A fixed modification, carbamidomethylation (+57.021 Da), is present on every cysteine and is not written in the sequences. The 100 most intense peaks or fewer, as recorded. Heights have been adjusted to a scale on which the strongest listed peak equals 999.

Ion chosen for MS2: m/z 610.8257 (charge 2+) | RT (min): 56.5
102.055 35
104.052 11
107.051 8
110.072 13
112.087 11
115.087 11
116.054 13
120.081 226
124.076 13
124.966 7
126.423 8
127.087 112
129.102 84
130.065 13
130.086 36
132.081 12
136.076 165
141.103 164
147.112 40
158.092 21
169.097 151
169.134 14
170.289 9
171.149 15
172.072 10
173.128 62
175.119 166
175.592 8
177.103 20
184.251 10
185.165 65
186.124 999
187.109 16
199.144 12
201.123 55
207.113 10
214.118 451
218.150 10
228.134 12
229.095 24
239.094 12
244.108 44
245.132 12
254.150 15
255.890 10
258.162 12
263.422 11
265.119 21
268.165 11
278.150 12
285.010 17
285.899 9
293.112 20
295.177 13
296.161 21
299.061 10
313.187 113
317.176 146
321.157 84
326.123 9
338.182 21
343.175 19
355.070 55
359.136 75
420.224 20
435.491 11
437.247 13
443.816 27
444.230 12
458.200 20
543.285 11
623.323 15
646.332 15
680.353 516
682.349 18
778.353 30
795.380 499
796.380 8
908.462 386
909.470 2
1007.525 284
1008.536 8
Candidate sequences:
- NVVLN[Deamidated]GWVYR: 99%
Mods: deamidation on N5
Matched intensity: 70%
Precursor neutral mass: 1219.637 Da
Marked peaks: immonium R-NH3 at 112.09 | immonium Y at 136.08 | y1-NH3 at 158.09 | int VV-CO at 171.15 | y1 at 175.12 | a2 at 186.12 | int VV at 199.14 | b2 at 214.12 | int GW at 244.11 | b3-H2O at 295.18 | b3-NH3 at 296.16 | b3 at 313.19 | y2-NH3 at 321.16 | y2 at 338.18 | int GWV at 343.18 | int N[Deamidated]GW at 359.14 | y3-NH3 at 420.22 | y3 at 437.25 | int N[Deamidated]GWV at 458.20 | y4 at 623.32 | y5 at 680.35 | y6-NH3 at 778.35 | y6 at 795.38 | y6+i at 796.38 | y7 at 908.46 | y7+i at 909.47 | y8 at 1007.53 | y8+i at 1008.54

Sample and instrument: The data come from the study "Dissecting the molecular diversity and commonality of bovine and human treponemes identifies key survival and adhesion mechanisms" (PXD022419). Sample details: material: cell pellet. The enzyme used for digestion was trypsin. Recorded on Q Exactive.